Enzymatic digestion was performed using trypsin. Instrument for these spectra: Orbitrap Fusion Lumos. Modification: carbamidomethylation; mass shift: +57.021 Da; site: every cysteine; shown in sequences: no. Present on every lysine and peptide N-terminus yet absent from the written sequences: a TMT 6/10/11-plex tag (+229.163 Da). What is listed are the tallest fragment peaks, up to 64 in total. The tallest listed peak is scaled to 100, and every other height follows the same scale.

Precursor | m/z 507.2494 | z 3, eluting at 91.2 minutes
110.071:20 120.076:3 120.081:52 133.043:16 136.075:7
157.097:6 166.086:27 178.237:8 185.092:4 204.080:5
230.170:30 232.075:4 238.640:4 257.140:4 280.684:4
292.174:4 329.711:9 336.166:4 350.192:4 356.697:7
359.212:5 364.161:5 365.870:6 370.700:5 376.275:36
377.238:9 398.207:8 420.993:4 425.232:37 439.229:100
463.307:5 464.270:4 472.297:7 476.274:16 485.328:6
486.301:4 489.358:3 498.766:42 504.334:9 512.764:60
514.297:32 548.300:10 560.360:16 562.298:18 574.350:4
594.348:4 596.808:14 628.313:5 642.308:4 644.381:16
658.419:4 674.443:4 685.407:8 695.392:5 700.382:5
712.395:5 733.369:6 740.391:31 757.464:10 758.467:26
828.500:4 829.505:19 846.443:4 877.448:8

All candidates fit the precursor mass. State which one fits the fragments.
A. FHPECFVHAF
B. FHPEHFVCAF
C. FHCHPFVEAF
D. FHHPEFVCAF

Answer: B
b and y ions that find a matching peak: 6 for A, 10 for B, 4 for C and 8 for D.

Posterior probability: 99%
Ion assignments:
y1: 166.09
b1: 377.24
b2: 514.30
b4: 740.39
b4^2: 370.70
b5: 877.45
b5^2: 439.23
b6^2: 512.76
b7^2: 562.30
b8^2: 642.31
a2: 486.30
a4: 712.40
internal CA-CO: 204.08
internal CA: 232.08
internal HPE: 364.16
immonium H: 110.07
immonium F: 120.08
immonium C(cam): 133.04
cleaved tag: 230.17